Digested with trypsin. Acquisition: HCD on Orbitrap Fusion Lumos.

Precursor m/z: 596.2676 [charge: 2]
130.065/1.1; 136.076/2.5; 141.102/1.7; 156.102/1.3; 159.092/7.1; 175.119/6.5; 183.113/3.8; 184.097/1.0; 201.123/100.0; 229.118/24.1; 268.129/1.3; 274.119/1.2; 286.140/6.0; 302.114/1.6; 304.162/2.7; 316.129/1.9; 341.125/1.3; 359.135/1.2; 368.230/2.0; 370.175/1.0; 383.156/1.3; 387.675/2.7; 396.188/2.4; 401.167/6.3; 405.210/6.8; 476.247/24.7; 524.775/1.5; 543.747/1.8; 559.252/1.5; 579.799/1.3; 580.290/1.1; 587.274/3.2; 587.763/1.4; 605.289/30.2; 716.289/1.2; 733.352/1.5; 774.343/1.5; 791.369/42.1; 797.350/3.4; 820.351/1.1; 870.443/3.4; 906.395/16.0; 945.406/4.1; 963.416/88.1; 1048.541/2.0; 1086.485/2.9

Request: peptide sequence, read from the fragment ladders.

The neutral mass of the precursor (m/z 596.2676, 2+) is 1190.521 Da.

y series, reading in from the C-terminus, initial value water plus a proton (19.018):
y1 175.119: +156.101 = R
y2 304.162: +129.043 = E
y3 405.210: +101.048 = T
y4 476.247: +71.037 = A
y5 605.289: +129.042 = E
y6 791.369: +186.080 = W
y7 906.395: +115.026 = D
y8 963.416: +57.021 = G
Difference between MH+ and the last y ion: 228.11 = a gap that may be D + L/I, or E + V, or M + P (this step gives no order)

The b series is read from the N-terminus and starts from a proton (1.007):
b2 229.118: +228.111 = a gap that may be D + L/I, or E + V, or M + P (this step gives no order)
b3 286.140: +57.022 = G
b4 401.167: +115.027 = D
b6 716.289: +315.122 = a gap that may be E + W (this step gives no order)

Reading, N- to C-terminus: <228.111>GDWEATER (unresolved stretches are given as masses).

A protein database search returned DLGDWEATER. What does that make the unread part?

Gap 228.111 -> DL (228.111)
Its calculated mass is 1190.520 Da, and the precursor gives 1190.521.

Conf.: high, 99%
Peak assignments: [(159.092, "Imm-W"), (175.119, "y1"), (201.123, "a2"), (229.118, "b2"), (268.129, "b3-H2O"), (274.119, "internal DW-CO"), (286.140, "b3"), (302.114, "internal DW"), (304.162, "y2"), (316.129, "internal WE"), (359.135, "internal GDW"), (383.156, "b4-H2O"), (387.675, "y6-NH3++"), (396.188, "y6++"), (401.167, "b4"), (405.210, "y3"), (476.247, "y4"), (605.289, "y5"), (716.289, "b6"), (774.343, "y6-NH3"), (791.369, "y6"), (906.395, "y7"), (945.406, "y8-H2O"), (963.416, "y8")]